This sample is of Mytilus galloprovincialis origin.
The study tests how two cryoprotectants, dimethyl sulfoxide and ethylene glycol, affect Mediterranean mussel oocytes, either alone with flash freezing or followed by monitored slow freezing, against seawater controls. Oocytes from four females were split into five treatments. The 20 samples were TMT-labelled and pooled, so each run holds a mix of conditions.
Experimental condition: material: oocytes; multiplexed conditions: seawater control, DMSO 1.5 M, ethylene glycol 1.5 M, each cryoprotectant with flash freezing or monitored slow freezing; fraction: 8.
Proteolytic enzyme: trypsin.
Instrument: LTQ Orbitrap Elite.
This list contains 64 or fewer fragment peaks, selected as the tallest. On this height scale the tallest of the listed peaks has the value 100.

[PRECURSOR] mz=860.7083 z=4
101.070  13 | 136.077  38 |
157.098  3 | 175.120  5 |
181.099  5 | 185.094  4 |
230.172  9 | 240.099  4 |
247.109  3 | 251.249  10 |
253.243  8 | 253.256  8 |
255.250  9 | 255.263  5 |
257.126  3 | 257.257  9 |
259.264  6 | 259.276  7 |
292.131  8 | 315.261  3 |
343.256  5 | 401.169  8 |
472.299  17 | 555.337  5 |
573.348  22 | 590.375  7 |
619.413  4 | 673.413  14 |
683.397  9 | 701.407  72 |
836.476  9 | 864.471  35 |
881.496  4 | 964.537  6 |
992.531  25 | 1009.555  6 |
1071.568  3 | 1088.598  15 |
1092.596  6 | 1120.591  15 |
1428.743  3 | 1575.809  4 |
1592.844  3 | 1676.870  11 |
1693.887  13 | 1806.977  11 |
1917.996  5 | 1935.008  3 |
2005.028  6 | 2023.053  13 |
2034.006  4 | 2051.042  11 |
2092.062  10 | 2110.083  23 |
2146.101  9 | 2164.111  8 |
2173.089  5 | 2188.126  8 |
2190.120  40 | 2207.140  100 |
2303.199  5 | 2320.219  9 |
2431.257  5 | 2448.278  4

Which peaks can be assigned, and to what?
y1 +R	175.12
y3 +K[TMT6plex]S	619.41
y7	1088.60
y11	1592.84
y12 +T	1693.89
y13 +I	1806.98
y15 +SE	2023.05
y16 +S	2110.08
y17 +P	2207.14
y18 +L	2320.22
y19 +Q	2448.28
b1 +[TMT6plex]-L	343.26
b2 +E	472.30
b3 +T	573.35
b4 +Q	701.41
b5 +Y	864.47
b6 +Q	992.53
b7 +Q	1120.59
y7-NH3	1071.57
y10-NH3	1428.74
y11-NH3	1575.81
y12-NH3	1676.87
y14-H2O	1918.00
y15-H2O	2005.03
y16-H2O	2092.06
y17-NH3	2190.12
y18-NH3	2303.20
b3-H2O	555.34
b4-H2O	683.40
b19-H2O	2431.26
a1	315.26
a4	673.41
a5	836.48
a6	964.54
a7	1092.60
internal PS-CO	157.10
internal PS	185.09
internal QQ	257.13
internal QY	292.13
internal PSSE	401.17
immonium Q	101.07
immonium Y	136.08
intact tag	230.17

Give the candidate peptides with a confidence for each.
[TMT6plex]-LETQYQQLPSSEITFSNRPENEK[TMT6plex]SR - confident

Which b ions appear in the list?
b1, b2, b3, b4, b5, b6 and b7.